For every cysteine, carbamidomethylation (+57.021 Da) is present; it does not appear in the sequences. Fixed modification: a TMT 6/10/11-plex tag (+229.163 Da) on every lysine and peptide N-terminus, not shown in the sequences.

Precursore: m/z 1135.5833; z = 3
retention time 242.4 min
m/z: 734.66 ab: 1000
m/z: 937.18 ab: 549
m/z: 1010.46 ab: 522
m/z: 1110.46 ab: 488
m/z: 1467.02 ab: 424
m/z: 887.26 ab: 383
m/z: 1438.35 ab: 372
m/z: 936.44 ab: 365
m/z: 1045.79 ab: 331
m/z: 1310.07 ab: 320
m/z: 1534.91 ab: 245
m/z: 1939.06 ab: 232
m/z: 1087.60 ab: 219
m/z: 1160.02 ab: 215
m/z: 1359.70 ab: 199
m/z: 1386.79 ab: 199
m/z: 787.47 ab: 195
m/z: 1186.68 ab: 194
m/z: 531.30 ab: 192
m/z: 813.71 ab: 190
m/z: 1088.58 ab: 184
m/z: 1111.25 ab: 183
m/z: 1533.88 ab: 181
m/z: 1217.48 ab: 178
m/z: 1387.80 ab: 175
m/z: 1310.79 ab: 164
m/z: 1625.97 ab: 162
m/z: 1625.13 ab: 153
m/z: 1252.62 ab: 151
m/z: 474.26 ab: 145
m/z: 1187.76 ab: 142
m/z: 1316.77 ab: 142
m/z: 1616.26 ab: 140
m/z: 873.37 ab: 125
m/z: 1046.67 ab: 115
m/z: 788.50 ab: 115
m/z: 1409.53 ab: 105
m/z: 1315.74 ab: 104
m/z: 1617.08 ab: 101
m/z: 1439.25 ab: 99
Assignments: y3 474.26, y6 787.47, y9 1087.60, y10 1186.68, y11 1315.74, y12 1386.79, y13 1533.88, b3 531.30, b9++ 734.66, b11++ 813.71, b12++ 887.26, b13++ 936.44, b14++ 1010.46, b15++ 1045.79, b16++ 1110.46, b17++ 1160.02, b19++ 1252.62, b20++ 1310.07, b25++ 1616.26, y6 M+1 788.50, y9 M+1 1088.58, y10 M+1 1187.76, y12 M+1 1387.80
What it could be: {"EGDLSTKYDASFVFAEVNADVVDWIR": "high"}
PTMs: only the fixed ones
Elemental formula: C149[13C]8H236N34[15N]2O48
Mass error: -1.8 ppm
Share of listed intensity explained: 63%
Cleavages seen: 13 of 25
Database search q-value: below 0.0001
From protein: Protein-glutamine gamma-glutamyltransferase 2 (Tgm2, Q9WVJ6)
Protein positions: 381-406
Species: Rattus norvegicus
Order not shown by the fragments: E1-D3, L4-D9, A10-S11, N18-A19, V21-D23, W24-I25

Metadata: The sample analysed here came from Rattus norvegicus. The sample: strain: Han Wistar (RjHan:WI); time: 12 weeks on diet; diet: CDAA and CSAA animals mixed in one TMT plex. Proteins were cut into peptides with trypsin. Spectra were recorded on Orbitrap Fusion Lumos using CID fragmentation. Fragments were measured at unit resolution, so match them within 0.5 m/z.